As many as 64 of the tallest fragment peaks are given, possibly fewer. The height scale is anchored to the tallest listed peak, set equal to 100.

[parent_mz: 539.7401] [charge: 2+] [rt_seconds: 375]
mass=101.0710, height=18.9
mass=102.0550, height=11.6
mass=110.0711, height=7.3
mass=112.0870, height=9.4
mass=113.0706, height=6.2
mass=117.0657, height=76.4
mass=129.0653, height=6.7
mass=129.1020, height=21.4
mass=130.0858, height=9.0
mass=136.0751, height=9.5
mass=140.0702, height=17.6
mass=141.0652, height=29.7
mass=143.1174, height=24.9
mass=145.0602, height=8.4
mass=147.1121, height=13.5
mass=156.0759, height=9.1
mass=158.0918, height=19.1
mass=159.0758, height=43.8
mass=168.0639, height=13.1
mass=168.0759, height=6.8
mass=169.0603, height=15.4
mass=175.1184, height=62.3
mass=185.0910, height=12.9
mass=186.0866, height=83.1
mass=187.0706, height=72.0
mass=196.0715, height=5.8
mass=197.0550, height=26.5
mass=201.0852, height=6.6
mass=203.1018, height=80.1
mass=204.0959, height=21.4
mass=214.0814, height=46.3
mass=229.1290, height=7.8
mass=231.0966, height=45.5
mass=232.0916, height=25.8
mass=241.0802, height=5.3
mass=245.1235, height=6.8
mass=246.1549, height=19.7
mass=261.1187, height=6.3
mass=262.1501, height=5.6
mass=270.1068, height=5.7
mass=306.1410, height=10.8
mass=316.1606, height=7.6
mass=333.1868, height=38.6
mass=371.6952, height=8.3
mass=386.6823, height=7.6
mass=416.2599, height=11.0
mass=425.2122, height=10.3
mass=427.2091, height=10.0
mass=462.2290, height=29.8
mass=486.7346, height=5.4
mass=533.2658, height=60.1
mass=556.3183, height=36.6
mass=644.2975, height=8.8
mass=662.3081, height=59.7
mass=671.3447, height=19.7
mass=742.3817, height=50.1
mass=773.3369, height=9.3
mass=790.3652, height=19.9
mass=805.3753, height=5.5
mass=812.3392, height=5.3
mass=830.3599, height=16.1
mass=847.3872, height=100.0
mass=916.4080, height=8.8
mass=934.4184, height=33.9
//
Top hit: [Carbamidomethyl]-SSGQEAESAR
Probability correct: 0.90
Chemical formula: C40H67N15O20; Precursor error: -2.8 ppm; Matched intensity: 60%
Peak identities: 101.07 = immonium Q, 102.06 = immonium E, 112.09 = immonium R-NH3, 117.07 = a1, 141.07 = internal SA-H2O, 145.06 = b1, 158.09 = y1-NH3, 159.08 = internal SA, 175.12 = y1, 186.09 = internal GQ, 201.09 = internal EA, 204.10 = a2, 214.08 = b2-H2O, 229.13 = y2-NH3, 232.09 = b2, 246.15 = y2, 261.12 = a3, 316.16 = y3-NH3, 333.19 = y3, 386.68 = y7-H2O²⁺, 462.23 = y4, 533.27 = y5, 644.30 = y6-H2O, 662.31 = y6, 773.34 = y7-NH3, 790.37 = y7, 830.36 = y8-NH3, 847.39 = y8, 916.41 = y9-H2O, 934.42 = y9

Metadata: The peptides come from proteins digested with trypsin. Spectra were recorded on Q Exactive HF using HCD fragmentation.